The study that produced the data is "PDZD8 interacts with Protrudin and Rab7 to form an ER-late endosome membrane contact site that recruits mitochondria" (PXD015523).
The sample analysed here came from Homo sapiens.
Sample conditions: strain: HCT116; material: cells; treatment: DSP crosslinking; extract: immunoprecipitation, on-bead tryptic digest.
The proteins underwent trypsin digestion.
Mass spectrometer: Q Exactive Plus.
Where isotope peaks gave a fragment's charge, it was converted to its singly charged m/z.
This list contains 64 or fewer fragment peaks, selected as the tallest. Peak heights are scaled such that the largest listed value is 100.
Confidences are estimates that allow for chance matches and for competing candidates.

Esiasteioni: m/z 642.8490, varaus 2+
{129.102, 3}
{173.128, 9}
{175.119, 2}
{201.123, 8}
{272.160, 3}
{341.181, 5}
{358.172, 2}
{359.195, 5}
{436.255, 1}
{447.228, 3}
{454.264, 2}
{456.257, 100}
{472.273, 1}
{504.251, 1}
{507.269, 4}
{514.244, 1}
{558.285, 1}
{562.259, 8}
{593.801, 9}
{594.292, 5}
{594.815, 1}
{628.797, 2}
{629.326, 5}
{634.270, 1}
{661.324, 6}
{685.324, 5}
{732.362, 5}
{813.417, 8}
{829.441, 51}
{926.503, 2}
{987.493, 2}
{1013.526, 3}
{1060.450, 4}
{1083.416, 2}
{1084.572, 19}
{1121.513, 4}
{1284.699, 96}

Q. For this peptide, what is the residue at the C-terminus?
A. R, that is, arginine.

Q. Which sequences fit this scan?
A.
  TVASIKNDPPSR [confident, 99%]

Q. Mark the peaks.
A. {"173.13": "a2", "175.12": "y1", "201.12": "b2", "272.16": "b3", "341.18": "b4-H2O", "358.17": "internal-KND", "359.20": "b4", "454.26": "b5-H2O", "456.26": "y4", "472.27": "b5", "507.27": "y9^2", "685.32": "y6", "813.42": "y7", "829.44": "b8", "926.50": "b9", "1013.53": "y9", "1084.57": "y10"}

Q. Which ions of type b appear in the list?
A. b2, b3, b4, b5, b8 and b9.

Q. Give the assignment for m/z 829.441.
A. m/z 829.441 is due to b8, that is, the first 8 residues (TVASIKND), charge 1+.

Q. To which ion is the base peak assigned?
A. m/z 456.257: y4, the last 4 residues (PPSR), charge 1+.